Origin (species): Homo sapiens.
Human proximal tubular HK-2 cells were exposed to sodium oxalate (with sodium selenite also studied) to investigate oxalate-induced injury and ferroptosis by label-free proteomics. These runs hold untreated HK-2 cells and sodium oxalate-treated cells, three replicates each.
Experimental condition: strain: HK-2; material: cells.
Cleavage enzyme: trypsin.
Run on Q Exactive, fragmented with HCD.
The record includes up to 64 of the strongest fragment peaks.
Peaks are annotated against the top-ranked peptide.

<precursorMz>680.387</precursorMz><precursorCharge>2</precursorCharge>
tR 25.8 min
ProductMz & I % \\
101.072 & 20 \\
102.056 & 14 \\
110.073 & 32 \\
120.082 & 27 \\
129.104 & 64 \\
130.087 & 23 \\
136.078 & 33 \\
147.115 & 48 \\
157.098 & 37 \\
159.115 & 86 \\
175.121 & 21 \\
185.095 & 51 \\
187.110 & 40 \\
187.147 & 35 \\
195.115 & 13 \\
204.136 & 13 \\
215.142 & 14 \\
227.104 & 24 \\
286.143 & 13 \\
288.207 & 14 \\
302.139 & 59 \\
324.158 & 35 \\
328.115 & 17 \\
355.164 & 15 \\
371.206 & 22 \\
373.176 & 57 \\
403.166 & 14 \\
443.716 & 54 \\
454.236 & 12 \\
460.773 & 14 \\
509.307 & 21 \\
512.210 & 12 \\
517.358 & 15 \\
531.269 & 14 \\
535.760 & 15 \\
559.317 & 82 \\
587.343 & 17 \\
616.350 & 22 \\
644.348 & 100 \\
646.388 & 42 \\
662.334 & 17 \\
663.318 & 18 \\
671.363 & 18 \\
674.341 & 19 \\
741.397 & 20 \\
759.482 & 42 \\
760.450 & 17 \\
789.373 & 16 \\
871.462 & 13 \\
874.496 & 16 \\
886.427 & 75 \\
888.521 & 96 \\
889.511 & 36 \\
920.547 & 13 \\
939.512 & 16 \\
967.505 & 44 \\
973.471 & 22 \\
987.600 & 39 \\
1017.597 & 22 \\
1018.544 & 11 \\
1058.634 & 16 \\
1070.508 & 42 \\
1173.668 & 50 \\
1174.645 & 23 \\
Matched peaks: [(147.115, "y(1) +K"), (759.482, "y(6)"), (888.521, "y(7) +E"), (987.600, "y(8) +V"), (1058.634, "y(9) +A"), (1173.668, "y(10) +D"), (187.110, "b(2) +SV"), (302.139, "b(3) +D"), (373.176, "b(4) +A"), (129.104, "y(1)-H2O"), (130.087, "y(1)-NH3"), (355.164, "b(4)-H2O"), (454.236, "b(5)-H2O"), (159.115, "a(2)"), (286.143, "int. VDA"), (102.056, "imm(E)")]
Interpretation: SVDAVEIETLRK
Estimated confidence: 0.99
Lower-ranked matches: n/a
Modified residues: none | Chemical formula: C58H102N16O21 | Calculated mass: 1358.7405 Da | Intensity explained: 34% | Protein match: General transcription factor II-I (GTF2I, P78347) | Residues: 103-114 | Taxon: Homo sapiens | Termini: one end was not made by the enzyme | Stretches of unproven order: S1-V2, I7-R11